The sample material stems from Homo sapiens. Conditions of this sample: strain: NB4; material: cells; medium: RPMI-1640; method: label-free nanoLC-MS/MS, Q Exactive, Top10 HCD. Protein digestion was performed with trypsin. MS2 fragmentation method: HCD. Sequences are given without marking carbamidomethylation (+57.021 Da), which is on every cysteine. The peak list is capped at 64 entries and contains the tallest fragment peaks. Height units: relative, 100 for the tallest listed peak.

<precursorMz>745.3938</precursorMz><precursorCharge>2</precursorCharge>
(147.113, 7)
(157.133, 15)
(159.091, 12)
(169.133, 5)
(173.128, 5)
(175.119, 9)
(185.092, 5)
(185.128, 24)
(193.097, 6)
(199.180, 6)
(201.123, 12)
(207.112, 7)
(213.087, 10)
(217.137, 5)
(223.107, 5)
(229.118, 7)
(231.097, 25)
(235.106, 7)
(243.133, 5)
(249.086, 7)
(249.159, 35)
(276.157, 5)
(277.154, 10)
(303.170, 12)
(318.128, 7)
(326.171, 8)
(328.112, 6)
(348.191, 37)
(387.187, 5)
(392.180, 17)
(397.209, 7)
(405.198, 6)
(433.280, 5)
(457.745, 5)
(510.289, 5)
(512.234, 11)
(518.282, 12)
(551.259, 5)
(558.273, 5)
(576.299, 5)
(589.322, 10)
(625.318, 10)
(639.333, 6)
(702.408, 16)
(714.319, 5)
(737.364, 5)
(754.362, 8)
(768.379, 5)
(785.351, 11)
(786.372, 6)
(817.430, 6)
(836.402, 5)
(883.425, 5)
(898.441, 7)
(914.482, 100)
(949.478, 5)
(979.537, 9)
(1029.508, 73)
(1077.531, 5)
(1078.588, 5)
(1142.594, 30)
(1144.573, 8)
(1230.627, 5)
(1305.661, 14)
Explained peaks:
- 147.113: y1
- 276.157: y2
- 405.198: y3
- 518.282: y4
- 589.322: y5
- 702.408: y6
- 817.430: y7
- 914.482: y8
- 457.745: y8++
- 1029.508: y9
- 1142.594: y10
- 1305.661: y11
- 185.128: b2
- 348.191: b3
- 576.299: b5
- 387.187: y3-H2O
- 157.133: a2
- 185.092: N[Deamidated]P-CO internal
- 201.123: IN[Deamidated]-CO internal
- 207.112: AY-CO internal
- 213.087: N[Deamidated]P internal
- 229.118: IN[Deamidated] internal
- 235.106: AY internal
- 243.133: LE internal
- 249.159: YI-CO internal
- 277.154: YI internal
- 326.171: IN[Deamidated]P internal
- 328.112: N[Deamidated]PD internal
- 392.180: YIN[Deamidated] internal
- 397.209: PDLA internal
- 510.289: PDLAL internal
- 639.333: PDLALE internal
Assignment: LAYIN[Deamidated]PDLALEEK, firm, 99%
Elemental formula: C68H108N14O23
Backbone bonds with an ion: 11 of 12
From protein: Stress-induced-phosphoprotein 1 (STIP1, P31948)